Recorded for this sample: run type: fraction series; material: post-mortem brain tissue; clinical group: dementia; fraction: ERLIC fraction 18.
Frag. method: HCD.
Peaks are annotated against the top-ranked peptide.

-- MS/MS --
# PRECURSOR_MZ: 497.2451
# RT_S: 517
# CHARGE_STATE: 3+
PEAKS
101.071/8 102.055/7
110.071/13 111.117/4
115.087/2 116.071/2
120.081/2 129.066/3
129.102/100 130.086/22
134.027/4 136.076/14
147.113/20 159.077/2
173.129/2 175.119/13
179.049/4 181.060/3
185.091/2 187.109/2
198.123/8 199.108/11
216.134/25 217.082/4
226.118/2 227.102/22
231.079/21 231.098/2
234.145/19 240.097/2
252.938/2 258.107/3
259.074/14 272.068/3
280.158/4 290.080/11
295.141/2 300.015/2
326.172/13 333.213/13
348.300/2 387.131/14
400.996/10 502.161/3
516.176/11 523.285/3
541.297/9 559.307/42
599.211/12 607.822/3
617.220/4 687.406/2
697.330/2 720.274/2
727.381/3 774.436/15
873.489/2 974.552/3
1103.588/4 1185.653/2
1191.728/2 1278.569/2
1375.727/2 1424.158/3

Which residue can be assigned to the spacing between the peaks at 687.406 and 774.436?
The gap comes to 87.030. The residue that fits is serine (S), residue mass 87.032.

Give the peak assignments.
| m/z | ion |
|---|---|
| 147.113 | y1 +K |
| 234.145 | y2 +S |
| 333.213 | y3 +V |
| 559.307 | y5 +PE |
| 280.158 | y5 2+ |
| 687.406 | y6 +K |
| 774.436 | y7 +S |
| 974.552 | y9 +TV |
| 1103.588 | y10 +E |
| 387.131 | b3 +PC[Carbamidomethyl]Q[Deamidated] |
| 516.176 | b4 +E |
| 617.220 | b5 +T |
| 129.102 | y1-H2O |
| 130.086 | y1-NH3 |
| 216.134 | y2-H2O |
| 541.297 | y5-H2O |
| 607.822 | y11-H2O 2+ |
| 599.211 | b5-H2O |
| 326.172 | internal PEV |
| 102.055 | Imm-E |

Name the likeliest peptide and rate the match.
#1 PC[Carbamidomethyl]Q[Deamidated]ETVSKPEVSK (98%)

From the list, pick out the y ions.
y1, y2, y3, y5, y6, y7, y9 and y10.

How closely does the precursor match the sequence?
Error +0.3 ppm vs. calculated m/z 497.2449.

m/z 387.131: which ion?
m/z 387.131 is due to b3, that is, the first 3 residues (PCQ), charge 1+.